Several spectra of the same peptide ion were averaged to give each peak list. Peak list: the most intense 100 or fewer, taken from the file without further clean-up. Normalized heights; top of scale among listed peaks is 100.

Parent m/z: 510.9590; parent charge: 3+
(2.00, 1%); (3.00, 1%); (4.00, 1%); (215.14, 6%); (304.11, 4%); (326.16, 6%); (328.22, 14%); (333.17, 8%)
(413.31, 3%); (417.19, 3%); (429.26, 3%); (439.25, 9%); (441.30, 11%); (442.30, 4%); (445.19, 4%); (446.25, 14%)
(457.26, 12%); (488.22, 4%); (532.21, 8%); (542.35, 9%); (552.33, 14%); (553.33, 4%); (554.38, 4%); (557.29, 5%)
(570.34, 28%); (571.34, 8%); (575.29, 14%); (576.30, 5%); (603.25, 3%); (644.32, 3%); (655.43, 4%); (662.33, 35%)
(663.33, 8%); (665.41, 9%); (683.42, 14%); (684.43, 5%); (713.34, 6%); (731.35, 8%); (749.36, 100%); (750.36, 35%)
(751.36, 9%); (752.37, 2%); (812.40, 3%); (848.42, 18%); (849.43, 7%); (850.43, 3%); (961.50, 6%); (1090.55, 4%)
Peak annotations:
- y3 +DAK, 333.17
- y4 +L, 446.25
- y5 +E, 575.29
- y6 +S, 662.33
- y7 +S, 749.36
- y8 +V, 848.42
- y9 +L, 961.50
- y10 +E, 1090.55
- b2 +TL, 215.14
- b3 +L, 328.22
- b4 +L, 441.30
- b5 +E, 570.34
- b6 +L, 683.42
- y5-H2O, 557.29
- y6-H2O, 644.32
- y7-H2O, 731.35
- b5-H2O, 552.33
- b6-H2O, 665.41
- a4, 413.31
- a5, 542.35
- a6, 655.43
- int SSE, 304.11
- int SSEL, 417.19
- int SELD, 445.19
- b4 isotope, 442.30
- b5-H2O isotope, 553.33
- b5 isotope, 571.34
- y5 isotope, 576.30
- y6 isotope, 663.33
- b6 isotope, 684.43
- y7 isotope, 750.36
- y7 2nd isotope, 751.36
- y7 3rd isotope, 752.37
- y8 isotope, 849.43
- y8 2nd isotope, 850.43
Proposed sequence: TLLLELVSSELDAK (near certain)
Mods: none; Molecular formula: C68H119N15O24; Explained intensity: 88%; Cleavages seen: 10 of 13

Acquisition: Sample source (organism): Zea mays. Method used for fragmentation: CID.